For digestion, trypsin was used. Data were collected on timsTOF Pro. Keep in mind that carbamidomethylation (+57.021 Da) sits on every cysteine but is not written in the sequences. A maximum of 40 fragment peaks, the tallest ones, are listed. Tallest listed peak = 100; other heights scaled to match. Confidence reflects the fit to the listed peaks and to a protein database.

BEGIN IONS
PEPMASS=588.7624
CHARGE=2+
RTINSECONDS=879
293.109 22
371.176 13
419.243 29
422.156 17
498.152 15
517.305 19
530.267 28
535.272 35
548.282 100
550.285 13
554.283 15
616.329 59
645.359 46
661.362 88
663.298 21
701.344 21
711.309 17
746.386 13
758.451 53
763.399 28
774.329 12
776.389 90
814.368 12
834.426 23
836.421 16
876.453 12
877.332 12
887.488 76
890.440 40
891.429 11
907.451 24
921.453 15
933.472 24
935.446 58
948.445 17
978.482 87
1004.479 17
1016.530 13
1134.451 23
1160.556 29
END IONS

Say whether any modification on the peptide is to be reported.
No, there is none to report.

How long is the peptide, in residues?
The peptide is 11 residues long.

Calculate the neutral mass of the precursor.
It comes to 1175.510 Da, via (m/z − 1.00728) × 2.

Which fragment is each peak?
y3 at 419.243, b6-H2O at 498.152, y4-H2O at 530.267, y4 at 548.282, y5 at 661.362, y6 at 776.389, y7 at 890.440, y9 at 1004.479

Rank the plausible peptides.
GDGGNDIEMLR
Confidence: 0.99

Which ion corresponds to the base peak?
Assignment for m/z 548.282: y4, i.e. the last 4 residues (EMLR), charge 1+.